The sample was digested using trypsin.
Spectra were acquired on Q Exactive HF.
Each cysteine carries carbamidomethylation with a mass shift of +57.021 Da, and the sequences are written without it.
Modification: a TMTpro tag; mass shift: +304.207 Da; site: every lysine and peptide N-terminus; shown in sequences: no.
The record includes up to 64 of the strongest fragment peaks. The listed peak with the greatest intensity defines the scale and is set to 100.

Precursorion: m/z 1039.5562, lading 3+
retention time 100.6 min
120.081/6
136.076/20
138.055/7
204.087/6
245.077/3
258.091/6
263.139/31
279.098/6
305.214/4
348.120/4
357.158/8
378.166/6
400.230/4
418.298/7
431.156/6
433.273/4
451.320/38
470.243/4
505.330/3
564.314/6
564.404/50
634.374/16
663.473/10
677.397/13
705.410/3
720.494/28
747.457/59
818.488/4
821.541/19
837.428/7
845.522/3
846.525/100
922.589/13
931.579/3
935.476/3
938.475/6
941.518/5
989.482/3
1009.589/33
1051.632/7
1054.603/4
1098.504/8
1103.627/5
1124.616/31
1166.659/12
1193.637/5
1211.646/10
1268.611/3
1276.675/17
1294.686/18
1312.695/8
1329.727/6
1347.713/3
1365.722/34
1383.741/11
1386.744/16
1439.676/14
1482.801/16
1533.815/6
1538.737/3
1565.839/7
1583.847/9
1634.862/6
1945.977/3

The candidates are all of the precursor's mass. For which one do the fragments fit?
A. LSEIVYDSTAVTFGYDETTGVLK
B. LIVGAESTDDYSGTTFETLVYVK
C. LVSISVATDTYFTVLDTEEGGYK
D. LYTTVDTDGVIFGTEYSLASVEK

Select A (LSEIVYDSTAVTFGYDETTGVLK).

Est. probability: 99%
Annotated peaks: [(120.081, "Imm-F"), (136.076, "Imm-Y"), (245.077, "int. DE"), (263.139, "int. VY"), (279.098, "int. YD"), (305.214, "whole tag"), (378.166, "int. VYD"), (418.298, "b1"), (451.320, "y1"), (505.330, "b2"), (564.404, "y2"), (634.374, "b3"), (663.473, "y3"), (720.494, "y4"), (747.457, "b4"), (821.541, "y5"), (846.525, "b5"), (922.589, "y6"), (1009.589, "b6"), (1051.632, "y7"), (1124.616, "b7"), (1166.659, "y8"), (1193.637, "b8-H2O"), (1211.646, "b8"), (1294.686, "b9-H2O"), (1312.695, "b9"), (1329.727, "y9"), (1365.722, "b10-H2O"), (1383.741, "b10"), (1386.744, "y10"), (1482.801, "b11"), (1533.815, "y11"), (1565.839, "b12-H2O"), (1583.847, "b12"), (1634.862, "y12")]